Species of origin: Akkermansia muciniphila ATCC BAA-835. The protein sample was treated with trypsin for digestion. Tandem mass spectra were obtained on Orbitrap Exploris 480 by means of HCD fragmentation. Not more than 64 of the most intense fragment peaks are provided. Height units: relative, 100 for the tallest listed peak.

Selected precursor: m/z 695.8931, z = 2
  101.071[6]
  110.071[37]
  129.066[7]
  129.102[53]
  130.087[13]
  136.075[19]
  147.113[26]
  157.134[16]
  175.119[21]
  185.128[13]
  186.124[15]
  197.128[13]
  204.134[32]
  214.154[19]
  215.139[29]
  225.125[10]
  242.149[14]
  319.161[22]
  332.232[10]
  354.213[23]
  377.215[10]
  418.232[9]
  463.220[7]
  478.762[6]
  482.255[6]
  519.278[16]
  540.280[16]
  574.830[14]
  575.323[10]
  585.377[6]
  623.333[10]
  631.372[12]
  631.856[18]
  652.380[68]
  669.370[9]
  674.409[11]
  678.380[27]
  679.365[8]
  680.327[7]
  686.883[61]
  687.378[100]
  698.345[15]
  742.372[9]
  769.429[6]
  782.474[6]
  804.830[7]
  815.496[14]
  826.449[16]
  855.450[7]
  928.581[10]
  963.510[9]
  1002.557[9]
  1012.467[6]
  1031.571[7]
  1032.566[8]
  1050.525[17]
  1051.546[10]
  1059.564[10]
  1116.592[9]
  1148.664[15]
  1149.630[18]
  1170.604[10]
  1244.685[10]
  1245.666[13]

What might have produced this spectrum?
1) ELGYINRNVGKK (99%)

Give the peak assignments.
y1-H2O 129.102; y1-NH3 130.087; immonium Y 136.075; y1 147.113; a2 215.139; b2-H2O 225.125; y3 332.232; b4 463.220; y10 2+ 574.830; y11 2+ 631.372; parent-H2O 2+ 686.883; parent-NH3 2+ 687.378; y7 815.496; y8 928.581; a9 1031.571; a9 13C 1032.566; b9 1059.564; b10 1116.592; y10 1148.664; b11 1244.685